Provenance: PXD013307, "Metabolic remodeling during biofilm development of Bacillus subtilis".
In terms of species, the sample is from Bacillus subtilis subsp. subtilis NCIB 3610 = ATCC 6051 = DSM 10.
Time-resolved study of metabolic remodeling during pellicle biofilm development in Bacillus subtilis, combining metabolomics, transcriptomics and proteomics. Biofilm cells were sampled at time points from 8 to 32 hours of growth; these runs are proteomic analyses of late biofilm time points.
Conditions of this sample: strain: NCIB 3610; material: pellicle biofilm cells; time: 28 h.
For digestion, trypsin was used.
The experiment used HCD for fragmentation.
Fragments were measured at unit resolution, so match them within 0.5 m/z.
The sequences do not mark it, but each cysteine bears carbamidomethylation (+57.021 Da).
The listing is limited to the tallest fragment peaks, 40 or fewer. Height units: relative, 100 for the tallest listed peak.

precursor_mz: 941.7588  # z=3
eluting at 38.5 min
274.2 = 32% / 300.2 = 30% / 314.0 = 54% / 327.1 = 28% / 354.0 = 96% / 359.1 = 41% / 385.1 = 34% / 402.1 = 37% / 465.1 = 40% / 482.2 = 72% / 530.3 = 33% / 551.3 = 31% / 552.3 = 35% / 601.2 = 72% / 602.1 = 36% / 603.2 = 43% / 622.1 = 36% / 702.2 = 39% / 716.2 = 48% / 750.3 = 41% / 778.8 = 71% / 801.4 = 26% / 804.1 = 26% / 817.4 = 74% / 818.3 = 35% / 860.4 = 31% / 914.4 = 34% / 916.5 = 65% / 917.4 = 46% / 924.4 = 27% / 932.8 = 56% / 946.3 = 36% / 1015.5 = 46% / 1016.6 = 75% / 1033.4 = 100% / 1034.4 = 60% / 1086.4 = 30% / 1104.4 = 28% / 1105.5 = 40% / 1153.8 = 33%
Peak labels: y2 at 274.2; y3 at 402.1; y4 at 530.3; y5 at 601.2; y6 at 716.2; y7 at 817.4; y8 at 946.3; y9 at 1033.4; y10 at 1104.4; b3 at 354.0; b4 at 482.2; b16²⁺ at 860.4; y10-H2O at 1086.4; y5 13C at 602.1; y7 13C at 818.3; y9 13C at 1034.4
Likeliest peptide: [Gln->pyro-Glu]-QNQQSAGQQGQFGTEFASETDAQQVR, 90%
Formula: C116H175N37O46
Theoretical neutral mass: 2822.2492 Da
Explained intensity: 45%
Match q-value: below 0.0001
Protein match: Small, acid-soluble spore protein gamma-type (sspE, P07784)
Residues: 45-70
Neutral mass: 2822.255 Da